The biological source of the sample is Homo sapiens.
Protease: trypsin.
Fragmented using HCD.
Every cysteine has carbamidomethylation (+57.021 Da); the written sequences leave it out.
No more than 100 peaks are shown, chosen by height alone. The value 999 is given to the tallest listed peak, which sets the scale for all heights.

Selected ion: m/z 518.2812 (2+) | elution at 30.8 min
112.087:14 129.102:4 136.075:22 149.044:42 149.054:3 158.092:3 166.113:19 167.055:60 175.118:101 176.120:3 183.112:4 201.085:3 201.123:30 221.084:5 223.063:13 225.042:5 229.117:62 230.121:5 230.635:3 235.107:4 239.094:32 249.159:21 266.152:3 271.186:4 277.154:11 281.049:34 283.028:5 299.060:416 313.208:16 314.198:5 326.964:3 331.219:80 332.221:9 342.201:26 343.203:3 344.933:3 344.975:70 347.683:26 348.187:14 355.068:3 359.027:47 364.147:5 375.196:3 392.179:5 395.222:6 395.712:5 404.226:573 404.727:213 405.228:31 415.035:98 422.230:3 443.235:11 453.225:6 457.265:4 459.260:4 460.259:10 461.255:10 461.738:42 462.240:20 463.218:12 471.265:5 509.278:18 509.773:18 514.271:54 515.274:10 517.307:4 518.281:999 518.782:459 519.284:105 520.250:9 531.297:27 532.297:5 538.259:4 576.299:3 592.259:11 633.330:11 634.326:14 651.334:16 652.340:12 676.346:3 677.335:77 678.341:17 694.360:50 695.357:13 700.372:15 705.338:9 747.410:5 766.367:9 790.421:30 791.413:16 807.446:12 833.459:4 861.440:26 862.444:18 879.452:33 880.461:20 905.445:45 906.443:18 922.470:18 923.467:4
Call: IDIYAERR
How sure: secure
Modifications: none; Molecular formula: C45H74N14O14; Calculated mass: 1034.5509 Da; Mass error: -2.9 ppm; Matched intensity: 76%; Bond coverage: 7 of 7; Protein: ATPase MORC2 (MORC2, Q9Y6X9); Protein positions: 48-55; Taxon: Homo sapiens; Measured neutral mass: 1034.548 Da; Order not fixed by the main ion series: none
Labelled peaks: 518.281 -> p²⁺, 404.226 -> y6²⁺, 518.782 -> p²⁺ isotope, 404.727 -> y6²⁺ isotope, 519.284 -> p²⁺ 2nd isotope, 175.118 -> y1, 331.219 -> y2, 677.335 -> y5-NH3, 229.117 -> b2, 514.271 -> y4-NH3, 694.360 -> y5, 905.445 -> y7-NH3, 461.738 -> y7²⁺, 405.228 -> y6²⁺ 2nd isotope, 790.421 -> y6-NH3, 201.123 -> a2, 531.297 -> y4, 347.683 -> y5²⁺, 342.201 -> b3, 861.440 -> b7, 136.075 -> Y immonium, 249.159 -> internal-IY-CO, 462.240 -> y7²⁺ isotope, 906.443 -> y7-NH3 isotope, 509.278 -> p-H2O²⁺, 922.470 -> y7, 862.444 -> b7 isotope, 678.341 -> y5-NH3 isotope, 313.208 -> y2-H2O, 112.087 -> R-NH3 immonium, 348.187 -> y5²⁺ isotope, 695.357 -> y5 isotope, 463.218 -> internal-DIYA, 807.446 -> y6, 277.154 -> internal-IY, 443.235 -> y3-NH3, 515.274 -> y4-NH3 isotope, 460.259 -> y3, 332.221 -> y2 isotope, 705.338 -> b6, 520.250 -> internal-YAER, 453.225 -> y7-NH3²⁺, 395.222 -> y6-H2O²⁺, 364.147 -> internal-YAE, 230.121 -> b2 isotope, 532.297 -> y4 isotope, 395.712 -> y6-NH3²⁺, 392.179 -> internal-DIY, 923.467 -> y7 isotope, 235.107 -> internal-YA, 266.152 -> y4²⁺, 576.299 -> b5, 176.120 -> y1 isotope, 676.346 -> y5-H2O, 343.203 -> b3 isotope, 158.092 -> y1-NH3, 201.085 -> internal-AE